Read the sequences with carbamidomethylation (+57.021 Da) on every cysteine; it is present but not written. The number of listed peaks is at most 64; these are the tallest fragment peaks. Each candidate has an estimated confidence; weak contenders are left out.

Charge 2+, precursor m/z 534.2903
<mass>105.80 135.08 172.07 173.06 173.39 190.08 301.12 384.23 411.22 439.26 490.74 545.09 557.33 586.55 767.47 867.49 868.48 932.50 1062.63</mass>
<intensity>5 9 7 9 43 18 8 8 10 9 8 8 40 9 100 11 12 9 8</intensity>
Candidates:
  DGQPLPEALK	90%
Modified residues: none
Intensity explained: 56%
Bond coverage: 3 of 9
Source protein: DNA polymerase III PolC-type (polC2, A0A0D8FRE2)
Species: Ferrimicrobium acidiphilum
Neutral mass: 1066.566 Da
Fragment annotation: {"173.06": "b2", "301.12": "b3", "384.23": "y7(2+)", "411.22": "int. LPEA", "439.26": "y8-H2O(2+)", "557.33": "y5", "767.47": "y7"}

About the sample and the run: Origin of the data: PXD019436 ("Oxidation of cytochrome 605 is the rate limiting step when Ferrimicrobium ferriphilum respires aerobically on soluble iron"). Species of origin: Ferrimicrobium acidiphilum DSM 19497. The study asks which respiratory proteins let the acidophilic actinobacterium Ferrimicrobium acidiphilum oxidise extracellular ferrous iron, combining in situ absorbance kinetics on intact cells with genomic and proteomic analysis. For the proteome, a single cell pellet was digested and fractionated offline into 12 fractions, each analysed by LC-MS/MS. Experimental condition: run type: fraction series; strain: DSM 19497; material: cells; fraction: basic reverse phase fraction 04. Digestion was done with trypsin. The measurements used Orbitrap Fusion as the mass spectrometer and HCD for fragmentation.